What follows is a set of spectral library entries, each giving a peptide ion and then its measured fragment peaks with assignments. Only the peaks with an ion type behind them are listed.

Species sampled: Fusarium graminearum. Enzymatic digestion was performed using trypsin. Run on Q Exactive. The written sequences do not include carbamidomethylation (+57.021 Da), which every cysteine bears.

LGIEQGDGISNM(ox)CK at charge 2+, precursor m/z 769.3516
1254.517; 29 <y(11)> / 1190.523; 19 <y(11)-CH4SO> / 1125.472; 21 <y(10)> / 1108.444; 42 <y(10)-NH3> / 1061.469; 12 <y(10)-CH4SO> / 997.413; 83 <y(9)> / 979.393; 11 <y(9)-H2O> / 940.384; 24 <y(8)> / 933.413; 53 <y(9)-CH4SO> / 876.390; 12 <y(8)-CH4SO>
825.362; 54 <y(7)> / 761.361; 31 <y(7)-CH4SO> / 655.256; 100 <y(5)> / 591.257; 40 <y(5)-CH4SO> / 568.224; 28 <y(4)> / 504.223; 10 <y(4)-CH4SO> / 454.181; 25 <y(3)> / 413.240; 25 <b(4)> / 385.246; 15 <a(4)> / 307.145; 28 <y(2)>
300.157; 26 <internal-GIE> / 284.198; 41 <b(3)> / 258.111; 16 <internal-EQ> / 243.135; 23 <internal-IE> / 240.098; 33 <internal-EQ-H2O> / 215.139; 11 <internal-IE-CO> / 171.113; 37 <b(2)> / 143.118; 39 <a(2)> / 129.103; 10 <y(1)-H2O>
Confidence in the match: very high, 99%

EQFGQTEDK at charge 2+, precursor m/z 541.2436
824.382; 53 <y(7)> / 806.373; 6 <y(7)-H2O> / 677.312; 66 <y(6)> / 660.284; 10 <y(6)-NH3> / 659.299; 6 <y(6)-H2O> / 620.292; 7 <y(5)> / 603.265; 9 <y(5)-NH3> / 492.232; 41 <y(4)> / 444.189; 7 <b(4)-H2O> / 391.185; 9 <y(3)>
387.167; 9 <b(3)-H2O> / 373.173; 15 <y(3)-H2O> / 333.156; 11 <internal-QFG> / 262.140; 38 <y(2)> / 258.109; 18 <b(2)> / 241.082; 9 <b(2)-NH3> / 240.099; 58 <b(2)-H2O> / 205.098; 7 <internal-FG> / 186.088; 13 <internal-GQ> / 147.113; 25 <y(1)>
130.087; 13 <y(1)-NH3> / 129.103; 28 <y(1)-H2O> / 120.081; 100 <immonium F> / 102.056; 33 <a(1)> / 101.072; 11 <immonium Q> / 84.082; 21 <immonium K-NH3> / 84.045; 54 <immonium E-H2O>
Confidence in the match: very high, 99%

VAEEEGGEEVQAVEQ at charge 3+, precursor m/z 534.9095
930.373; 61 <b(9)> / 912.363; 16 <b(9)-H2O> / 801.328; 24 <b(8)> / 672.285; 20 <b(7)> / 558.241; 18 <b(5)> / 429.201; 18 <b(4)> / 428.216; 23 <y(4)-H2O> / 373.137; 20 <internal-EEGG> / 300.156; 16 <b(3)> / 299.172; 38 <internal-VQA>
282.146; 16 <b(3)-H2O> / 276.118; 24 <y(2)> / 259.092; 35 <y(2)-NH3> / 258.109; 83 <y(2)-H2O> / 228.135; 27 <internal-VQ> / 201.087; 18 <internal-AE> / 200.103; 16 <internal-QA> / 187.072; 17 <internal-EG> / 171.113; 40 <b(2)> / 147.077; 98 <y(1)>
143.119; 31 <a(2)> / 130.050; 100 <y(1)-NH3>
Confidence in the match: very high, 99%

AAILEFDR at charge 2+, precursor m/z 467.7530
863.469; 1 <y(7)> / 792.427; 8 <y(6)> / 679.342; 45 <y(5)> / 662.317; 1 <y(5)-NH3> / 566.259; 33 <y(4)> / 549.235; 1 <y(4)-NH3> / 548.247; 3 <y(4)-H2O> / 437.216; 14 <y(3)> / 420.188; 3 <y(3)-NH3> / 290.146; 2 <y(2)>
273.120; 3 <y(2)-NH3> / 256.166; 11 <b(3)> / 243.135; 4 <internal-LE> / 227.176; 4 <internal-IL> / 215.139; 2 <internal-LE-CO> / 199.181; 10 <internal-IL-CO> / 185.129; 3 <internal-AI> / 175.119; 21 <y(1)> / 158.093; 2 <y(1)-NH3> / 157.134; 5 <internal-AI-CO>
143.082; 12 <b(2)> / 120.081; 2 <immonium F> / 115.087; 16 <a(2)> / 112.088; 1 <immonium R-NH3> / 86.097; 100 <immonium L/I>
Confidence in the match: very high, 99%

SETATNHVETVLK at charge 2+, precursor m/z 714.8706
1282.609; 15 <b(12)> / 1212.664; 27 <y(11)> / 1169.545; 29 <b(11)> / 1151.536; 34 <b(11)-H2O> / 1111.621; 24 <y(10)> / 1070.480; 31 <b(10)> / 1052.470; 31 <b(10)-H2O> / 1040.577; 36 <y(9)> / 969.424; 21 <b(9)> / 939.530; 29 <y(8)>
840.390; 20 <b(8)> / 825.481; 30 <y(7)> / 741.316; 26 <b(7)> / 706.367; 18 <parent-NH3(2+)> / 688.431; 24 <y(6)> / 606.833; 37 <y(11)(2+)> / 598.327; 17 <y(11)-NH3(2+)> / 597.828; 14 <y(11)-H2O(2+)> / 589.361; 22 <y(5)> / 556.311; 25 <y(10)(2+)>
520.788; 20 <y(9)(2+)> / 460.315; 22 <y(4)> / 371.158; 22 <b(7)(2+)> / 318.129; 36 <b(3)> / 300.120; 33 <b(3)-H2O> / 260.198; 82 <y(2)> / 242.187; 15 <y(2)-H2O> / 217.083; 93 <b(2)> / 189.087; 60 <a(2)> / 173.093; 16 <internal-TA>
147.113; 100 <y(1)> / 130.087; 65 <y(1)-NH3> / 129.103; 67 <y(1)-H2O> / 110.072; 18 <immonium H>
Confidence in the match: very high, 99%